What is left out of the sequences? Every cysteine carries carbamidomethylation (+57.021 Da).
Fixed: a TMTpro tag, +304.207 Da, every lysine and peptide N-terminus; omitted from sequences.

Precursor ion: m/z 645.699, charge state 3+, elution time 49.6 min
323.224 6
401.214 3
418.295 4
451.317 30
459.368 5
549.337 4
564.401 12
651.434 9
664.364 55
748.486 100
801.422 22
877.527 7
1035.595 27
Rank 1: LMDHVGTEPSIK
Estimated confidence: 99%
Modified residues: only the fixed ones
Elemental formula: C73[13C]14H145N17[15N]4O25S
Theoretical neutral mass: 1934.0792 Da
Matched intensity: 96%
Bonds covered: 10 of 11
Protein match: Dolichyl-diphosphooligosaccharide--protein glycosyltransferase subunit 2 (RPN2, P04844)
Protein positions: 218-229
Protein's organism: Homo sapiens
Measured neutral mass: 1934.075 Da
Residues whose order the peaks leave open: G6-T7
Fragment matches:
y1+	451.317
y2+	564.401
y3+	651.434
y4+	748.486
y5+	877.527
y7+	1035.595
b1+	418.295
b2+	549.337
b3+	664.364
b4+	801.422
b4++	401.214

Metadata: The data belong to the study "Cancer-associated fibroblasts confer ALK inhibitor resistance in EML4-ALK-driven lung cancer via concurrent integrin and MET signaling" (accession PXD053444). Sample: Homo sapiens. Sample conditions: run type: fraction series; extract: whole proteome (no phospho-enrichment); tmt channels: vehicle (DMSO) or ALK inhibitor (AL1), monoculture or coculture with fibroblasts, 4 replicates each; fraction: 15. The proteins were cleaved with trypsin. The spectra were recorded on Q Exactive.